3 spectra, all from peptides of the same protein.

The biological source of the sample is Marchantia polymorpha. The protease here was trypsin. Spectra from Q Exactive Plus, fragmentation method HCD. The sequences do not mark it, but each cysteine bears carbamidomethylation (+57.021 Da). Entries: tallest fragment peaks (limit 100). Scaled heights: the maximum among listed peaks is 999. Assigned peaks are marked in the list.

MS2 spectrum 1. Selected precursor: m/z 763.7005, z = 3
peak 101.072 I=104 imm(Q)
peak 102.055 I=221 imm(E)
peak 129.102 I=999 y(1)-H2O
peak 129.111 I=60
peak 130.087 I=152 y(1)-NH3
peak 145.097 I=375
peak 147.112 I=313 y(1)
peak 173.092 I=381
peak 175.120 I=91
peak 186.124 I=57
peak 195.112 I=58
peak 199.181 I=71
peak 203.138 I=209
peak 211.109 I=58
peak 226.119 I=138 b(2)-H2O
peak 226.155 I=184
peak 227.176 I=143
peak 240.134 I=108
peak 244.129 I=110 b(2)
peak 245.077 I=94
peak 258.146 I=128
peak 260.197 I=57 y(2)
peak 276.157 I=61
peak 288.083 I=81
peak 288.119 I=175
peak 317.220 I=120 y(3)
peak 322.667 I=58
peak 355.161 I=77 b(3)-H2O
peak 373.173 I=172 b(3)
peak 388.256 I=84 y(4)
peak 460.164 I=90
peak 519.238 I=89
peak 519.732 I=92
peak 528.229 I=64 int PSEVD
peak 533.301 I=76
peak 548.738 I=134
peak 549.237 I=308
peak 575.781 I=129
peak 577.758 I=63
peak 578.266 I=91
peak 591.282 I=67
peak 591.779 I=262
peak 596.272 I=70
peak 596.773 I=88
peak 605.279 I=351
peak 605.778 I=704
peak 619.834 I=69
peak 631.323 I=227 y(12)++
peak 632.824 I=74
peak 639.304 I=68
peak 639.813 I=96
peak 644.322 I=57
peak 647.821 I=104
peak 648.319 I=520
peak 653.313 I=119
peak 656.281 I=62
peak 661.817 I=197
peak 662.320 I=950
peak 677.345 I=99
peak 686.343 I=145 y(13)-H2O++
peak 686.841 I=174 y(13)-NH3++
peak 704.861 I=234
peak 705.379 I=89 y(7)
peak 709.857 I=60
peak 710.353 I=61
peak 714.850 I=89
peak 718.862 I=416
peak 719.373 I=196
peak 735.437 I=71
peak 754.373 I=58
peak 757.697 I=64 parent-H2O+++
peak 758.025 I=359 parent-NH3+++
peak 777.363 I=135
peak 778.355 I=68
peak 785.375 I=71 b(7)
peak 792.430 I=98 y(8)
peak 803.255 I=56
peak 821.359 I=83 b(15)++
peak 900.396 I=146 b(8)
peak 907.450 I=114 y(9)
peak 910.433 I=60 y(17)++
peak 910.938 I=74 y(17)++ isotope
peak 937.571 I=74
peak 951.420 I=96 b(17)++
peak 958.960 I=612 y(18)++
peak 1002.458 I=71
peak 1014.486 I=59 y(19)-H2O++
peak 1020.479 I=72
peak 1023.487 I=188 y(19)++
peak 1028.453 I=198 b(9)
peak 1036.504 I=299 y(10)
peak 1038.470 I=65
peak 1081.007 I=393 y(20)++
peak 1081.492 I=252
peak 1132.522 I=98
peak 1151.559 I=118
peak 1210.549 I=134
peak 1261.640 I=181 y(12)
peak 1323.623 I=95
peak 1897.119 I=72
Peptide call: KDEPSEVDQPKEDSGPYAGLK
Posterior probability: 99%

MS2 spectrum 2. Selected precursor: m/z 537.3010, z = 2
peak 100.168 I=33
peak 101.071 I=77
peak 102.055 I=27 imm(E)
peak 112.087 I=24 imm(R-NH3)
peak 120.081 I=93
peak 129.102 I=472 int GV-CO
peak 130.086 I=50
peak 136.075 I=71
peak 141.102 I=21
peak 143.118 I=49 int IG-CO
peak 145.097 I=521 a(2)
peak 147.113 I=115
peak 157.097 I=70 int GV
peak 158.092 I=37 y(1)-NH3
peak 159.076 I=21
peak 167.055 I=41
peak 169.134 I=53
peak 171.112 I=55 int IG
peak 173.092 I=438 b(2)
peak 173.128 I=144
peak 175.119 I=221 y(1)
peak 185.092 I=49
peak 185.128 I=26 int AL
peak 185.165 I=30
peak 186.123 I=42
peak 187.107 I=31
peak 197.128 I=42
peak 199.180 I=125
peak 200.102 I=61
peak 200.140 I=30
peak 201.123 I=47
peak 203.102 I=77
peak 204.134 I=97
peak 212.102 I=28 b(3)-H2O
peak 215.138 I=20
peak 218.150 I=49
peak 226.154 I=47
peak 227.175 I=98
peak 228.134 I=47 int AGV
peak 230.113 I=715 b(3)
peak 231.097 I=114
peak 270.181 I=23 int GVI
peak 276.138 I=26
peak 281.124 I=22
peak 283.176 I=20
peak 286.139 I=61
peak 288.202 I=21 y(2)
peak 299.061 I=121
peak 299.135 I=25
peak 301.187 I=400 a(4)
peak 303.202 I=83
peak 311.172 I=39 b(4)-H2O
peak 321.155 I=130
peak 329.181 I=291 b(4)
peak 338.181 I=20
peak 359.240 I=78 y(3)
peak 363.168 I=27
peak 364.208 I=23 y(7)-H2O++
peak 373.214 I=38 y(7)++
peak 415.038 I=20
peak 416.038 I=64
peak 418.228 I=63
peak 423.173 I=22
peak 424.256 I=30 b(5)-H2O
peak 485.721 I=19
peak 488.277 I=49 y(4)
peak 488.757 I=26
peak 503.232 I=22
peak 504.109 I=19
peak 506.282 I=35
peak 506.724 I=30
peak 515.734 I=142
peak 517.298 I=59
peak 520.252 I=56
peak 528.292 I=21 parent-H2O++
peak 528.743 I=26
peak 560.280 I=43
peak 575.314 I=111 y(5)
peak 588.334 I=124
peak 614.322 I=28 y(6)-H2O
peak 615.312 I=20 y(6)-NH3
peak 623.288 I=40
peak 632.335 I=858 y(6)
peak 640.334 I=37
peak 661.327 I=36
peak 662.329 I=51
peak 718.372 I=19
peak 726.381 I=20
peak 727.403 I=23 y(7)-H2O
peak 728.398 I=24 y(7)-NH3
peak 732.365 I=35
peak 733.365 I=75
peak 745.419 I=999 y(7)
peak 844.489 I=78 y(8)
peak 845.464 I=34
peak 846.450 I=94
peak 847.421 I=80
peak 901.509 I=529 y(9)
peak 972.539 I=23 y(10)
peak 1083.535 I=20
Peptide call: TAGVIGSEALR
Posterior probability: 99%

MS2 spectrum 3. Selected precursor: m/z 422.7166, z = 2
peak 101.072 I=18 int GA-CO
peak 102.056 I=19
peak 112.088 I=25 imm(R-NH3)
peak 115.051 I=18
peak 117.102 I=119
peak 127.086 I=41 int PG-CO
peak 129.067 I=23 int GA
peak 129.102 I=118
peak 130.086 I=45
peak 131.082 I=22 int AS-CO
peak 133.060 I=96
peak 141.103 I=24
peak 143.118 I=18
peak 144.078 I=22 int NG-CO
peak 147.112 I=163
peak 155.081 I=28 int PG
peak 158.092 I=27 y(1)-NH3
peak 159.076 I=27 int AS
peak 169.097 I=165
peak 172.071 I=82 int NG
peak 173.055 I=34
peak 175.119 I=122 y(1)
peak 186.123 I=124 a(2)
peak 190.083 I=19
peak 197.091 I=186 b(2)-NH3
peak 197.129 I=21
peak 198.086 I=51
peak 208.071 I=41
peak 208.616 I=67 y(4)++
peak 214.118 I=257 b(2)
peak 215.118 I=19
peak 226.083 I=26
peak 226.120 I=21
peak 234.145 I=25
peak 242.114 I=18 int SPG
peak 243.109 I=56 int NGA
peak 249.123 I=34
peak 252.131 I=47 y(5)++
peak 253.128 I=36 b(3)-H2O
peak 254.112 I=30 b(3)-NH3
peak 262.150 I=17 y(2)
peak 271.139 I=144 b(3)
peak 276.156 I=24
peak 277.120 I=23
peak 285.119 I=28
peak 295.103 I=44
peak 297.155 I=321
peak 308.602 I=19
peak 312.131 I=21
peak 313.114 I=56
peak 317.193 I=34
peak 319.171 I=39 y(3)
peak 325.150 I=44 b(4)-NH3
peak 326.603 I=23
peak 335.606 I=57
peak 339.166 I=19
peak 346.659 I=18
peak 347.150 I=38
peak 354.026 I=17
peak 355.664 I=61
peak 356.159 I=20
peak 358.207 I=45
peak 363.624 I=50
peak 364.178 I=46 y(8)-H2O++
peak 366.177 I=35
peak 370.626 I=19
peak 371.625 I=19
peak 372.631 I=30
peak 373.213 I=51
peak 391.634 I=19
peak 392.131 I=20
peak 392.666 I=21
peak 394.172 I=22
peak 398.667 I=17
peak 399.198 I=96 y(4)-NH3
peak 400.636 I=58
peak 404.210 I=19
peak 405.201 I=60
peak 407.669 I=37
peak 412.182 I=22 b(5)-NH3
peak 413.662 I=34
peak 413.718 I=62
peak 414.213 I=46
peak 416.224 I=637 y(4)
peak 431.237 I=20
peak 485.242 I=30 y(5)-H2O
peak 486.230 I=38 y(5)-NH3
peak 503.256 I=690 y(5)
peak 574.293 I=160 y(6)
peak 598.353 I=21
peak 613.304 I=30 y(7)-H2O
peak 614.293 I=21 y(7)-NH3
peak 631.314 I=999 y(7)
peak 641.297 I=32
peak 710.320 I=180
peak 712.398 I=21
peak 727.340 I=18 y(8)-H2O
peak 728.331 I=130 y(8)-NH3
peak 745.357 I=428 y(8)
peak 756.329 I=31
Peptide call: VNGASPGSR
Posterior probability: 99%

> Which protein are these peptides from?
NAD(P)-binding domain-containing protein (AXG93_685s1050, A0A176WFE3).

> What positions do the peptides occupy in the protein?
VNGASPGSR (181-189), TAGVIGSEALR (439-449), KDEPSEVDQPKEDSGPYAGLK (515-535).

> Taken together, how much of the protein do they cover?
Residues covered: 41; residues in the protein: 749; coverage: 5%.